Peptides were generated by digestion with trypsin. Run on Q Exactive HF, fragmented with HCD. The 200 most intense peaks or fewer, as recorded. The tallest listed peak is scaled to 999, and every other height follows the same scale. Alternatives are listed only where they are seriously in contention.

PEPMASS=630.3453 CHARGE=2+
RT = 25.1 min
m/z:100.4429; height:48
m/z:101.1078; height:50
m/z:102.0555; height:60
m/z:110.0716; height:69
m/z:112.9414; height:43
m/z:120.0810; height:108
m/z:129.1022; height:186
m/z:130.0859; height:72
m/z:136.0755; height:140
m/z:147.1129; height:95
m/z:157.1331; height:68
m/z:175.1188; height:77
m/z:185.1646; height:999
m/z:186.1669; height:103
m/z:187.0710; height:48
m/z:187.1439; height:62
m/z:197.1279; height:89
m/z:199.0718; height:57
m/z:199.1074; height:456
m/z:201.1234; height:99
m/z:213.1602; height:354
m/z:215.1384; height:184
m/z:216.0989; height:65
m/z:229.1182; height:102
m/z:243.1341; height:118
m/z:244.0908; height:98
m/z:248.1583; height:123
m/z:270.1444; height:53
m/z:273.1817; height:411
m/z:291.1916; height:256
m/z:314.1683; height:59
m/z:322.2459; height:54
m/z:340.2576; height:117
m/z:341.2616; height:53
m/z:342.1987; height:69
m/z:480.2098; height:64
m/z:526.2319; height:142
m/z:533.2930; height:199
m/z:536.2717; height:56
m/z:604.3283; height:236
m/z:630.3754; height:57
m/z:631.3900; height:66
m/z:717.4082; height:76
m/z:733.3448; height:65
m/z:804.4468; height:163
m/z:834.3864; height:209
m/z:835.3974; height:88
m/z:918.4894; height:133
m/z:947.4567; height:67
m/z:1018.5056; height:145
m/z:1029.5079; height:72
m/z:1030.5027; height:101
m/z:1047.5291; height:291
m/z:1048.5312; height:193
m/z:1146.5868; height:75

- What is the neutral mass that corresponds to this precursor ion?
  That works out to 1258.676 Da: (m/z − 1.00728) × 2.

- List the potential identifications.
  IVENSLAGEVTK - 0.99

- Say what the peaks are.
    101.1078 immonium K
  102.0555 immonium E
  129.1022 y1-H2O
  130.0859 y1-NH3
  147.1129 y1
  185.1646 a2
  186.1669 a2 13C
  187.0710 int GE
  201.1234 int SL
  213.1602 b2
  216.0989 int EN-CO
  229.1182 int VE
  244.0908 int EN
  248.1583 y2
  342.1987 b3
  533.2930 y5
  604.3283 y6
  717.4082 y7
  804.4468 y8
  918.4894 y9
  1029.5079 y10-H2O
  1030.5027 y10-NH3
  1047.5291 y10
  1048.5312 y10 13C
  1146.5868 y11

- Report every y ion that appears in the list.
  y1, y2, y5, y6, y7, y8, y9, y10 and y11.

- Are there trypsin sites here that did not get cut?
  The peptide contains none.

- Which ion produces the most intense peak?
  The peak at m/z 185.1646 is the ion a2, which here means the first 2 residues (IV), charge 1+, minus CO.